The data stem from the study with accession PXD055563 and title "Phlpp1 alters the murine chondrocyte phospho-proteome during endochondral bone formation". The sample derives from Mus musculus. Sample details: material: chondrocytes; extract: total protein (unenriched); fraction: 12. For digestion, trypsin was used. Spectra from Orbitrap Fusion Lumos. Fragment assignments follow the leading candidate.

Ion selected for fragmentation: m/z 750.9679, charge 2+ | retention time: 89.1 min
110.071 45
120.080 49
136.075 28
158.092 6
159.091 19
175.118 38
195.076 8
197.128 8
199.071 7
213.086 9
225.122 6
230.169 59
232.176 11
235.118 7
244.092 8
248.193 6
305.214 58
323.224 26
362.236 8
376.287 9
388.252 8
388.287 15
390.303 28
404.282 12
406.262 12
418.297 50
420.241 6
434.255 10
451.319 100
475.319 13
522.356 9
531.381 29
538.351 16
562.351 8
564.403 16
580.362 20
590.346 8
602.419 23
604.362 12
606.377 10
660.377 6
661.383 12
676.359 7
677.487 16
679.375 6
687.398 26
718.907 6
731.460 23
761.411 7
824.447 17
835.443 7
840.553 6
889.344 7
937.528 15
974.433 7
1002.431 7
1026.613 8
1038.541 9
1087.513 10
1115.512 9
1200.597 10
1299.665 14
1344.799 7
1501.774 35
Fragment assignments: 451.319 = y1 +K[TMTpro] | 564.403 = y2 +I | 677.487 = y3 +L | 840.553 = y4 +Y | 1026.613 = y6 +Q[Deamidated]G | 418.297 = b1 +[TMTpro]-I | 475.319 = b2 +G | 604.362 = b3 +Q[Deamidated] | 661.383 = b4 +G | 824.447 = b5 +Y | 937.528 = b6 +L | 390.303 = a1 | 244.092 = GQ[Deamidated]G internal | 136.075 = imm(Y) | 305.214 = whole tag
What it could be:
- [TMTpro]-IGQ[Deamidated]GYLIK[TMTpro] (99%)
Molecular formula: C58[13C]14H119N11[15N]4O18; Monoisotopic mass: 1499.9209 Da; Bond coverage: 7 of 7; Organism: Mus musculus; Observed mass: 1499.921 Da